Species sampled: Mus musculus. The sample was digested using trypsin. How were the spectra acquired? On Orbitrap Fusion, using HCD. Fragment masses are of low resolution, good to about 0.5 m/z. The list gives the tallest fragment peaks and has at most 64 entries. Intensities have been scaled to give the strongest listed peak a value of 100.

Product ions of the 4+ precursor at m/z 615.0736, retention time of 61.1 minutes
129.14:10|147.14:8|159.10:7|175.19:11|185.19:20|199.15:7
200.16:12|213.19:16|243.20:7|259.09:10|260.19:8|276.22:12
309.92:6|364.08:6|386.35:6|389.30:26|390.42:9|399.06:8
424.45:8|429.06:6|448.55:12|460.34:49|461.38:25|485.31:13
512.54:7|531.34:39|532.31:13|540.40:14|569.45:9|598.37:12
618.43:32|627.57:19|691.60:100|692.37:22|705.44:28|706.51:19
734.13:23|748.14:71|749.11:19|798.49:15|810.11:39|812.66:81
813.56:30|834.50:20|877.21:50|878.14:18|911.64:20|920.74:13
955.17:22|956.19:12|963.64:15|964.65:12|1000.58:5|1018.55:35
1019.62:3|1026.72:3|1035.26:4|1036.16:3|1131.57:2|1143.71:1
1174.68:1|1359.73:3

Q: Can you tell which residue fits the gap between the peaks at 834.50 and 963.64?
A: The observed gap, 129.14, agrees with the residue mass of glutamate (E), 129.04.

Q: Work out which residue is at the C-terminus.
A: Arginine (R).

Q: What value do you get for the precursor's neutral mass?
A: With 1.00728 as the proton mass, (m/z − 1.00728) × 4 = 2456.265 Da.

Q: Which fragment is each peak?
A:
ion	m/z
b11++	691.60
b13++	812.66
b12++	748.14
b14++	877.21
y4	460.34
y5	531.34
y6	618.43
y7	705.44
y3	389.30
b16-H2O++	955.17
b15-H2O++	911.64
y8	834.50
b10++	627.57
y9	963.64
b4	485.31
y5 13C	532.31
b15++	920.74
y2	276.22
b5	598.37
y1	175.19
y2-NH3	259.09
y3 13C	390.42
b4++	243.20
y6++	309.92
b18++	1035.26

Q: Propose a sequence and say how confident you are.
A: QRAELEELRQQLEESSAALTR (prob. 99%)

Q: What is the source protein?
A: Centrosomal protein of 131 kDa (Cep131, Q62036), residues 791 to 811.